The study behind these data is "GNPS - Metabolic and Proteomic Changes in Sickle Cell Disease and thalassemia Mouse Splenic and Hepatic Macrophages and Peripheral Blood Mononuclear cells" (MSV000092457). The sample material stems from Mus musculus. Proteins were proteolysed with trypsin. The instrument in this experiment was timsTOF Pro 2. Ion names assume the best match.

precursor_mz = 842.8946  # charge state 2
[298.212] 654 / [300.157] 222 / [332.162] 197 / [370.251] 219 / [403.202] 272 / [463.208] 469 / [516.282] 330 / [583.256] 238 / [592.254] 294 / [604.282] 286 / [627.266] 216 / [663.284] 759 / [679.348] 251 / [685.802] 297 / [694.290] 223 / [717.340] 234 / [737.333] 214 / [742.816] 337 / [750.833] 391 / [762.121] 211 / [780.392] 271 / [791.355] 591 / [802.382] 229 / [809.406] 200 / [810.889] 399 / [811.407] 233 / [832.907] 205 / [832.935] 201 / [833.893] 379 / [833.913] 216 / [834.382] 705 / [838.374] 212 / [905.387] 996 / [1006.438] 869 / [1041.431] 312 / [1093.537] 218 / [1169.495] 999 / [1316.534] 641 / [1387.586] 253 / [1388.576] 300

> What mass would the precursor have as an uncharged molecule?
A neutral mass of 1683.775 Da follows from (m/z − 1.00728) × 2.

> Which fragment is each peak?
m/z 298.212: b3
m/z 332.162: internal-LAM[Oxidation]
m/z 463.208: y3
m/z 516.282: b5
m/z 592.254: y4
m/z 663.284: y5
m/z 679.348: b6
m/z 694.290: y11²⁺
m/z 750.833: y12²⁺
m/z 780.392: b7
m/z 791.355: y6
m/z 810.889: precursor-CH4SO²⁺
m/z 833.893: precursor-H2O²⁺
m/z 834.382: precursor-NH3²⁺
m/z 905.387: y7
m/z 1006.438: y8
m/z 1093.537: b10
m/z 1169.495: y9
m/z 1316.534: y10
m/z 1387.586: y11

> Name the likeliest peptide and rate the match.
ALLAM[Oxidation]YTNQAEQC[Carbamidomethyl]R 99%

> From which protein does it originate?
Signal recognition particle subunit SRP72 (Srp72, F8VQC1), residues 311 to 324.

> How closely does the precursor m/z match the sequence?
m/z calculated: 842.8927. Resulting error: +2.2 ppm.

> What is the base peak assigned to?
m/z 1169.495, ion y9, the last 9 residues (YTNQAEQCR), charge 1+.

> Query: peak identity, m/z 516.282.
The peak at m/z 516.282 is assigned to b5, which represents the first 5 residues (ALLAM), charge 1+.